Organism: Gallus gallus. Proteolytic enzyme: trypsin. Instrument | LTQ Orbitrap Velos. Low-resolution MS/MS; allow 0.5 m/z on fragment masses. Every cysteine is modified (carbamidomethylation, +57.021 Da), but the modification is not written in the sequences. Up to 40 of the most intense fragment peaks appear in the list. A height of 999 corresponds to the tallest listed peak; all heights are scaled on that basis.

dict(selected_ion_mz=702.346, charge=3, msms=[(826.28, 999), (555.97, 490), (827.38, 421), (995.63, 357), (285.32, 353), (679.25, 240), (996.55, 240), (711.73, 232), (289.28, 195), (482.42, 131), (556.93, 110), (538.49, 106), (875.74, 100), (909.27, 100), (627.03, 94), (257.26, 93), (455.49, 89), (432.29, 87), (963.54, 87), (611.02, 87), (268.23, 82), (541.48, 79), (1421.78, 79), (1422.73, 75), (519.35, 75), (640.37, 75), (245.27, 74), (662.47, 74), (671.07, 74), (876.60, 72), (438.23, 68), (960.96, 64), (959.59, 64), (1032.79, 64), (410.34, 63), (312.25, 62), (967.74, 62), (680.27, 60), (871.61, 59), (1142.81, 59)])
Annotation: y6 or y13^2 at 826.28; y8^2 at 555.97; b10 at 995.63; y5 at 679.25; b10 M+1 at 996.55; y11^2 at 711.73; y2 at 289.28; y7^2 at 482.42; b6-18 at 538.49; y14^2 at 875.74; b16^2 at 909.27; y15^3 at 627.03; b5 at 455.49; y7 at 963.54; y11 at 1421.78; y11 M+1 at 1422.73; y4 at 519.35; y5-17 at 662.47; b5-17 at 438.23; y5 M+1 at 680.27; b11 at 1142.81
Proposed sequence: AVGQVTKPVDFHFCTENR
Estimated confidence: very high, 99%
Lower-ranked matches: none in contention
Modified residues: only the fixed ones
Formula: C92H141N27O28S
Theoretical neutral mass: 2104.0160 Da
Matched intensity: 66%